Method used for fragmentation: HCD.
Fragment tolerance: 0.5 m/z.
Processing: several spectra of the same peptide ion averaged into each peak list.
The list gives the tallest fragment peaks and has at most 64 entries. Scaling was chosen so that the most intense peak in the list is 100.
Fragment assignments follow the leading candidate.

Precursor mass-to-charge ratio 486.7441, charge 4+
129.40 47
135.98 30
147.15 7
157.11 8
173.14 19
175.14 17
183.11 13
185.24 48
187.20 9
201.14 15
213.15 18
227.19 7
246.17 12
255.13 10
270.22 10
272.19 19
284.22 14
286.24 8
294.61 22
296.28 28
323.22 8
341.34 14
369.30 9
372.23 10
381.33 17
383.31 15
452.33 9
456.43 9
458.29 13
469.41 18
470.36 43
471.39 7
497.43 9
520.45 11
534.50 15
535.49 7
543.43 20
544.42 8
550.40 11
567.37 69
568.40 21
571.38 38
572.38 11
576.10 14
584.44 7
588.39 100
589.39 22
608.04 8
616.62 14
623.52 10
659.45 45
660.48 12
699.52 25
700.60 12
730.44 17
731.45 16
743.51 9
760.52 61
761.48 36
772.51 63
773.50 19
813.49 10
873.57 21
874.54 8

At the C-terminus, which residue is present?
R, arginine.

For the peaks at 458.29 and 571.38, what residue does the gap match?
A gap of 113.09 fits leucine or isoleucine (L/I), residue mass 113.08.

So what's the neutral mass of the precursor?
It comes to 1942.947 Da, via (m/z − 1.00728) × 4.

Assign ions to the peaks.
175.14 (y1 +R); 246.17 (y2 +A); 383.31 (y3 +H); 470.36 (y4 +S); 567.37 (y5 +P); 284.22 (y5^2); 730.44 (y6 +Y); 623.52 (y11^2); 272.19 (b2 +DR); 458.29 (b3 +W); 571.38 (b4 +L); 286.24 (b4^2); 699.52 (b5 +K); 456.43 (b7^2 +PD); 534.50 (b9^2 +GV); 608.04 (b10^2 +M[+15.9949]); 452.33 (y4-H2O); 255.13 (b2-NH3); 772.51 (b13-H2O^2); 471.39 (y4 isotope); 568.40 (y5 isotope); 572.38 (b4 isotope); 700.60 (b5 isotope)

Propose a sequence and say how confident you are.
DRWLKPDGVM[+15.9949]YPSHAR
Match probability: 99%

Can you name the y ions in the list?
y1, y2, y3, y4, y5, y6 and y11.

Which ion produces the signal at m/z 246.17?
The peak at m/z 246.17 is the ion y2, which here means the last 2 residues (AR), charge 1+.

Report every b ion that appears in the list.
b2, b3, b4, b5, b7, b9 and b10.